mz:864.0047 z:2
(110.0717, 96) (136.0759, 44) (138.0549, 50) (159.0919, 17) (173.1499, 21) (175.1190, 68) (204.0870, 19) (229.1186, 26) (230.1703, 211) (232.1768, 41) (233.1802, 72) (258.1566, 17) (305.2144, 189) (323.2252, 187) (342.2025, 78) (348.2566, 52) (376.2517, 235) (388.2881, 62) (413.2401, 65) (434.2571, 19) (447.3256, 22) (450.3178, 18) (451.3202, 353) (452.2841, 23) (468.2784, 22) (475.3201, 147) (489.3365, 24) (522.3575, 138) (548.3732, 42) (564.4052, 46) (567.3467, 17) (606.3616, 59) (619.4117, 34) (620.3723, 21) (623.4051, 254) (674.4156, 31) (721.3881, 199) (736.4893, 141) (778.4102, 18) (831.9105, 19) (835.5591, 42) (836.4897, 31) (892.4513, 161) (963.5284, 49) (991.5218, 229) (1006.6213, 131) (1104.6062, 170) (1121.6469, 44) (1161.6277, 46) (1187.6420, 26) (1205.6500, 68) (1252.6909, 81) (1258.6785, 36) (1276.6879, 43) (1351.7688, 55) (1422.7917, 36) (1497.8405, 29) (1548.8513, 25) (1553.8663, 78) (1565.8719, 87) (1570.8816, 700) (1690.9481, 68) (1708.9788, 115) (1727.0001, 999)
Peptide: (+304.21)-AVMDGNVITAK(+304.21)
Confidence in the match: secure
Alternatives: none in contention
Mods: a TMTpro tag on the N-terminus and a TMTpro tag on K11
Calculated monoisotopic mass: 1725.9944 Da
Matched intensity: 60%
Backbone bonds with an ion: 10 of 10
From protein: Ketimine reductase mu-crystallin (CRYM, A0A9F5IHW0)
Location: 42-52
Precursor neutral mass: 1725.995 Da
Marked peaks:
parent: 1727.0001
y1: 451.3202
y3: 623.4051
b1: 376.2517
b7: 991.5218
b4: 721.3881
whole tag: 305.2144
b8: 1104.6062
b6: 892.4513
b2: 475.3201
y4: 736.4893
y2: 522.3575
y7: 1006.6213
y9: 1252.6909
b9: 1205.6500
b3: 606.3616
y10: 1351.7688
a1: 348.2566
a7: 963.5284
y8: 1121.6469
b10: 1276.6879
y5: 835.5591
b10-H2O: 1258.6785
b9-H2O: 1187.6420
a2: 447.3256
b5: 778.4102

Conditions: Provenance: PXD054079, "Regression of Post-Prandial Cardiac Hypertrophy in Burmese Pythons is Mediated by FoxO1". Origin (species): Python bivittatus. Ventricle lysed in SDS buffer, reduced/alkylated, SP3 digestion with Lys-C/trypsin, TMTpro 16-plex labelling, high-pH reversed-phase fractionation into 12 fractions, nano C18 LC on Q Exactive HF-X, HCD MS2 data-dependent top-15. Conditions of this sample: material: heart ventricle tissue; mixed: pooled feeding timepoints (TMT multiplex). The protease used was trypsin. Acquisition instrument: Q Exactive HF-X. Fragments with a clear isotope pattern were recalculated as singly charged ions.